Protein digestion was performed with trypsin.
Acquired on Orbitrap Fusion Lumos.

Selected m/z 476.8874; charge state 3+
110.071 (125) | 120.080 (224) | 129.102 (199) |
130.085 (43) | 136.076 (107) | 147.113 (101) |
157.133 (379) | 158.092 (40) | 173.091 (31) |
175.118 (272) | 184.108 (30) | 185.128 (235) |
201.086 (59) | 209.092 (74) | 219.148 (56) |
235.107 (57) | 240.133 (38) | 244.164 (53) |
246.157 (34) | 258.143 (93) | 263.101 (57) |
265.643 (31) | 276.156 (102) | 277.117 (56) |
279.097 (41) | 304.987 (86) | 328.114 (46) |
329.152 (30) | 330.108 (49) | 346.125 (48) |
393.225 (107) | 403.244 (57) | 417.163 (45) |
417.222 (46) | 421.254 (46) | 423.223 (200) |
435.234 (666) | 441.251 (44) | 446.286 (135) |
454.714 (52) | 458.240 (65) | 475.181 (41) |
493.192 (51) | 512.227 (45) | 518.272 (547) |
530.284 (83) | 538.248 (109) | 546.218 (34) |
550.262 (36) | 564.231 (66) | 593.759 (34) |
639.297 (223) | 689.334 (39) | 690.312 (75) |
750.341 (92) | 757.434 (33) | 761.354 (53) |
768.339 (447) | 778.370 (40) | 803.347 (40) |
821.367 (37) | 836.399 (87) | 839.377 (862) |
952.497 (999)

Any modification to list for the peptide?
Yes, this peptide has carbamidomethylation on C7.

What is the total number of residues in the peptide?
It has 11 residues.

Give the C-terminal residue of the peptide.
R = arginine.

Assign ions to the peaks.
175.118 [y1 +R]; 246.157 [y2 +A]; 393.225 [y3 +F]; 530.284 [y4 +H]; 265.643 [y4++]; 690.312 [y5 +C[Carbamidomethyl]]; 761.354 [y6 +A]; 454.714 [y7++ +F]; 512.227 [y8++ +D]; 593.759 [y9++ +Y]; 158.092 [y1-NH3]; 110.071 [imm. H]; 120.080 [imm. F]; 136.076 [imm. Y]

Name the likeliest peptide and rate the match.
NKYDFAC[Carbamidomethyl]HFAR - 0.99

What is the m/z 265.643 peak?
You are looking at y4++ at m/z 265.643, which corresponds to the last 4 residues (HFAR), charge 2+.

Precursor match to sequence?
From the calculated m/z, 476.8874, an error of -0.1 ppm follows.